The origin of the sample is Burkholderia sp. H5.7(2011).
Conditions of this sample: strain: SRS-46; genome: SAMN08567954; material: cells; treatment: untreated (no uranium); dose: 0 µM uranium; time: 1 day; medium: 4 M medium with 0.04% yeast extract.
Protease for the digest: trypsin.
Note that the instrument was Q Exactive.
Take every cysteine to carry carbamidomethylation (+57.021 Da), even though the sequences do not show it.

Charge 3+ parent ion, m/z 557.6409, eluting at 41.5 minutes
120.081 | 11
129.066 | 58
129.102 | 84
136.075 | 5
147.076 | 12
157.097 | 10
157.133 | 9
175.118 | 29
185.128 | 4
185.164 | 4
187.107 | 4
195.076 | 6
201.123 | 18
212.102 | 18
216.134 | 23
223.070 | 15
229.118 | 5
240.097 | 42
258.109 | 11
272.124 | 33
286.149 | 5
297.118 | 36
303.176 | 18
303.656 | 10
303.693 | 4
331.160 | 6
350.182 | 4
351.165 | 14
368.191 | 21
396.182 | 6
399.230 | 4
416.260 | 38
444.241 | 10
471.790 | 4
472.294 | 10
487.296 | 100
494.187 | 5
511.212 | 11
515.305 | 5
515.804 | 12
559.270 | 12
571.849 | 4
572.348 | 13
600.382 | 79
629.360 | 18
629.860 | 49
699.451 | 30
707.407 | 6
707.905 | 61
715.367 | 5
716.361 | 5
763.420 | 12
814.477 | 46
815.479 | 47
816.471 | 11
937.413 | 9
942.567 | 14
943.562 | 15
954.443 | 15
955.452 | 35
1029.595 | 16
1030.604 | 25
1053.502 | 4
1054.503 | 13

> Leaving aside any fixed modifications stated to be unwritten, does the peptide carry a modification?
No, none.

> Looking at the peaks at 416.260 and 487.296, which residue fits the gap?
The spacing of 71.036 matches alanine (A), whose residue mass is 71.037.

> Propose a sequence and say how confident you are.
EQGVDLSKDVLALQR
Certainty: 99%

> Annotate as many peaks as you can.
129.102 internal-GV-CO
157.097 internal-GV
157.133 internal-LA-CO
175.118 y1+
185.128 internal-LA
201.123 internal-LS
216.134 internal-SK
229.118 internal-DL
240.097 b2-H2O+
258.109 b2+
272.124 internal-GVD
286.149 y2-NH3+
297.118 b3-H2O+
303.176 y2+
331.160 internal-SKD
396.182 b4-H2O+
399.230 y3-NH3+
416.260 y3+
444.241 internal-DLSK
471.790 y8++
487.296 y4+
511.212 b5-H2O+
515.305 y9++
571.849 y10++
600.382 y5+
629.360 y11++
699.451 y6+
707.407 y13++
814.477 y7+
815.479 y7+ iso1
942.567 y8+
943.562 y8+ iso1
954.443 b9-H2O+
1029.595 y9+
1054.503 b10-NH3+

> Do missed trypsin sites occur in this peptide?
The enzyme failed to cut after K8, giving a count of 1.

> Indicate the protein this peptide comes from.
Chaperone protein DnaK (dnaK, P42373, Burkholderia cepacia), residues 249 to 263; the same sequence is also encoded elsewhere (other genes: 1).

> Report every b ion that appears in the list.
b2.